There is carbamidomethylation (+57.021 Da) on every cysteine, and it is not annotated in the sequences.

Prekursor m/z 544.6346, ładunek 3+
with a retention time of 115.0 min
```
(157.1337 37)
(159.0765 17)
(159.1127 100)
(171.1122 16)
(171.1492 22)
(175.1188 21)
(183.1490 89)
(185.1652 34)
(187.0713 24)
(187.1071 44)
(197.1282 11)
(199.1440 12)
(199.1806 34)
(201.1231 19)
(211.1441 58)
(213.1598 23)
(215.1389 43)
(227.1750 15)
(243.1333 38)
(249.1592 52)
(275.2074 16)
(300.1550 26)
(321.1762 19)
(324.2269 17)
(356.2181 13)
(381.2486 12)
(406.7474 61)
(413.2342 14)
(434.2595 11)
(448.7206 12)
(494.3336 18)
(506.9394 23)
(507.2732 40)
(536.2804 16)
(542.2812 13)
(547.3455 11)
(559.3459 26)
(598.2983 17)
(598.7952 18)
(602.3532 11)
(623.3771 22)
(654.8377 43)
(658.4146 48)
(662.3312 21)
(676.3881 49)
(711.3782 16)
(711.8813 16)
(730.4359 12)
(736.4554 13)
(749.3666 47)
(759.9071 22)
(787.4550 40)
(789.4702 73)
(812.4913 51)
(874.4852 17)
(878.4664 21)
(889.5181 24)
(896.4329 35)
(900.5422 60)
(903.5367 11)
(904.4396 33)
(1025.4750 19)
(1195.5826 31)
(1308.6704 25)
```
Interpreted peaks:
  275.21 y2
  662.33 y5
  749.37 y6
  896.43 y7
  448.72 y7^2
  1025.48 y8
  1195.58 y10
  598.30 y10^2
  1308.67 y11
  654.84 y11^2
  711.38 y12^2
  759.91 y13^2
  506.94 y13^3
  211.14 b2
  324.23 b3
  494.33 b5
  736.46 b7
  183.15 a2
  381.25 internal-PIIG
  623.38 internal-PIIGLE
  507.27 y13^3+i
  598.80 y10^2+i
  711.88 y12^2+i
Proposed peptide: IPIIGLEFSEEEKK
Estimated confidence: confident
Alternative assignments: nothing close
PTMs: none
Molecular formula: C75H122N16O24
Monoisotopic mass: 1630.8818 Da
Share of listed intensity explained: 34%
Bonds covered: 10 of 13
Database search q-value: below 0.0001
Protein: Transcriptional regulator (DegT/DnrJ/Eryc1 family) (degT, O67617)
Species: Aquifex aeolicus
Probable co-eluting peptide: DAIIEIISSK/2 at m/z 544.81, with b2 187.07, b3 300.16, y3 321.18, y4 434.26, b5 542.28, y5 547.35, y6 676.39, y7 789.47

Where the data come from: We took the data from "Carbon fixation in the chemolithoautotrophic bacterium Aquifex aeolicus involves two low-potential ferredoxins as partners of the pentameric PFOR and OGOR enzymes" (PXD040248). Taxon: Aquifex aeolicus. Experimental condition: strain: VF5; material: cells; medium: SME mineral medium with thiosulfate under H2/CO2; time: late exponential phase; extract: total protein extract (5% SDS), S-Trap digestion. The peptides result from digestion with trypsin. Tandem mass spectra were obtained on Q Exactive by means of HCD fragmentation.